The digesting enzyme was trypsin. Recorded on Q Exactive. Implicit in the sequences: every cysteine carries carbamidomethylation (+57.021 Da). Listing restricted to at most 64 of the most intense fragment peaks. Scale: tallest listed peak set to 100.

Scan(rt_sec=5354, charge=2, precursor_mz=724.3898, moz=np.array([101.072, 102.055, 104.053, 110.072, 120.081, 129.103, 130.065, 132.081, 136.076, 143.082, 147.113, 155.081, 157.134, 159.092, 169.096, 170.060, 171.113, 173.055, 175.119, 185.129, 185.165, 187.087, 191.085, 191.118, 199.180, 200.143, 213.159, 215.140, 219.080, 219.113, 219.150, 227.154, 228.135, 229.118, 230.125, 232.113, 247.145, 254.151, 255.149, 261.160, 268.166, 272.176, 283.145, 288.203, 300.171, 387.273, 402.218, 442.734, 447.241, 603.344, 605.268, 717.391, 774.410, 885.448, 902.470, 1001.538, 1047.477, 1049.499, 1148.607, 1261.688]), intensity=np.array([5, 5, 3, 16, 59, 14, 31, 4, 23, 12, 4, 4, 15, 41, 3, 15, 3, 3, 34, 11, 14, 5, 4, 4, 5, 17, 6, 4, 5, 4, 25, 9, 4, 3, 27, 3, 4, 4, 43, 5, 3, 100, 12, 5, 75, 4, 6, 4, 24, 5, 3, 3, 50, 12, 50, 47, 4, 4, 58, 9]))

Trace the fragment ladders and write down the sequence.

The uncharged mass of the precursor at m/z 724.3898 (2+) is 1446.765 Da.

The y ions, taken from the C-terminus, build up from water plus a proton (19.018):
y1 175.119: +156.101 = R
y2 288.203: +113.084 = L/I
y3 387.273: +99.070 = V
y5 603.344: +216.071 = perhaps D + T, or E + S (order unknown)
y6 717.391: +114.047 = N
y7 774.410: +57.019 = G
y8 902.470: +128.060 = Q
y9 1001.538: +99.068 = V
y10 1148.607: +147.069 = F
y11 1261.688: +113.081 = L/I
Final y -> MH+: 186.08 = W

We read the b series from the N-terminus, starting from a proton (1.007):
b2 300.171: +299.164 = perhaps L/I + W (order unknown)
b3 447.241: +147.070 = F

Reading, N- to C-terminus: WLFVQGN(216.071 Da)VLR (unresolved stretches are given as masses). Any L could be I.

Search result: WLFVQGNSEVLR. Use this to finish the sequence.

216.071: SE, 216.075 by calculation
The peptide's calculated mass is 1446.762 Da.

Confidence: 99%
Peak labels: a2 at 272.176; b2 at 300.171; imm(F) at 120.081; y10 at 1148.607; y7 at 774.410; y8 at 902.470; y9 at 1001.538; imm(W) at 159.092; y1 at 175.119; internal FV-28 at 219.150; b3 at 447.241; internal VL-28 at 185.165; y8-17 at 885.448; y11 at 1261.688; internal VL at 213.159; y5 at 603.344; y2 at 288.203; imm(Q) at 101.072; internal LF at 261.160; imm(E) at 102.055; internal FV at 247.145; y3 at 387.273; internal VQ at 228.135; y8-18^2 at 442.734; y6 at 717.391; internal EV at 229.118